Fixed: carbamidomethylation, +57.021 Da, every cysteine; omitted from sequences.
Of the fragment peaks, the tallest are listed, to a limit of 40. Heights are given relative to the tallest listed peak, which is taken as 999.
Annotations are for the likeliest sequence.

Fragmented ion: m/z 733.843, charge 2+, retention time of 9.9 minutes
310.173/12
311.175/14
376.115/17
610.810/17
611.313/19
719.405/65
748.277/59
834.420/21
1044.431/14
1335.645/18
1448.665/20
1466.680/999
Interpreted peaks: y2 at 310.17; y6 at 719.41; y7 at 834.42; y10 2+ at 610.81; y11 at 1335.65; b3 at 376.12; b6 at 748.28; b9 at 1044.43; precursor at 1466.68; y10 2+ isotope at 611.31
Plausible peptides:
1. MDEEKDPQAIYK (99%)
PTMs: none
Molecular formula: C63H99N15O23S
Theoretical neutral mass: 1465.6759 Da
Matched intensity: 97%
Backbone bonds with an ion: 7 of 11
From protein: Uncharacterized protein (Amuc_1365, B2UKR6)
Residues: 1-12
Taxon: Akkermansia muciniphila
Observed mass: 1465.671 Da
Stretches of unproven order: E4-K5, P7-A9, Y11-K12

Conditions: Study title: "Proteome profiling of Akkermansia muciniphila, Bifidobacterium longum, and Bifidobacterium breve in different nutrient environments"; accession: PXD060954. Species of origin: Akkermansia muciniphila ATCC BAA-835. Conditions of this sample: strain: ATCC BAA-835; treatment: monoculture; medium: BHI base medium; material: cell pellet; time: 24 h. Proteins were subjected to digestion with trypsin. The measurements were made on timsTOF Pro.